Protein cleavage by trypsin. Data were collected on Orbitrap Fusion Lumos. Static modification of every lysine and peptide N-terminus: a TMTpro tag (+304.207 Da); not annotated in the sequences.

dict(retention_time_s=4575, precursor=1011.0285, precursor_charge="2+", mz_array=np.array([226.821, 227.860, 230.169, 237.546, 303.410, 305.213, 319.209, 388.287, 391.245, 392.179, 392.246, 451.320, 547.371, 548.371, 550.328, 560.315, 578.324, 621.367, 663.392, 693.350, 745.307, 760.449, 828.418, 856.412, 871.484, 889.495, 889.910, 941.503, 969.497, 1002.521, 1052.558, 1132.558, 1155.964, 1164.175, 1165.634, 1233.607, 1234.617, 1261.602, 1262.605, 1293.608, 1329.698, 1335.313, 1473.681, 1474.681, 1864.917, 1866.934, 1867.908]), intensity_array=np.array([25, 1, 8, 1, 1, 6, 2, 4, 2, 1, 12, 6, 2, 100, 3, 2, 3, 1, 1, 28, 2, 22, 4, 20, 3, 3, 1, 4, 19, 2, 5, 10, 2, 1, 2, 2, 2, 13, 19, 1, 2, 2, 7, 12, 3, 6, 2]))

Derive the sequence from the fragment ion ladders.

Neutral precursor mass: 2020.042 Da, from m/z 1011.0285 at charge 2+.

The y ions, taken from the C-terminus, build up from water plus a proton (19.018):
y1 451.320: +432.302 = K(+304.21)
y2 548.371: +97.051 = P
y3 663.392: +115.021 = D
y4 760.449: +97.057 = P
y5 889.495: +129.046 = E
y6 1052.558: +163.063 = Y
y7 1165.634: +113.076 = L/I
Last y ion to whole peptide (MH+): 855.42 = residues left unassigned

b ladder, starting at 1.007 for a proton, read from the N-terminus:
b1 392.246: +391.239 = S with the terminal +304.21
b2 578.324: +186.078 = W
b3 693.350: +115.026 = D
b4 856.412: +163.062 = Y
b5 969.497: +113.085 = L/I
b6 1132.558: +163.061 = Y
b7 1261.602: +129.044 = E
b9 1473.681: +212.079 = a gap, perhaps D + P
Final b -> MH+ less water: 529.36 = a gap, perhaps K(+304.21) + P

This spectrum was matched to SWDYLYEPDPK, which has a computed mass of 2020.044 Da. The steps do not tell L from I, so the letters chosen there are not shown by the ladders.

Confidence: confident
Marked peaks: 305.213 intact tag | 392.179 DYL internal | 392.246 b1 | 451.320 y1 | 548.371 y2 | 550.328 a2 | 560.315 b2-H2O | 578.324 b2 | 663.392 y3 | 693.350 b3 | 760.449 y4 | 828.418 a4 | 856.412 b4 | 871.484 y5-H2O | 889.495 y5 | 941.503 a5 | 969.497 b5 | 1002.521 precursor-NH3++ | 1052.558 y6 | 1132.558 b6 | 1165.634 y7 | 1233.607 a7 | 1234.617 a7 iso1 | 1261.602 b7 | 1262.605 b7 iso1 | 1473.681 b9 | 1474.681 b9 iso1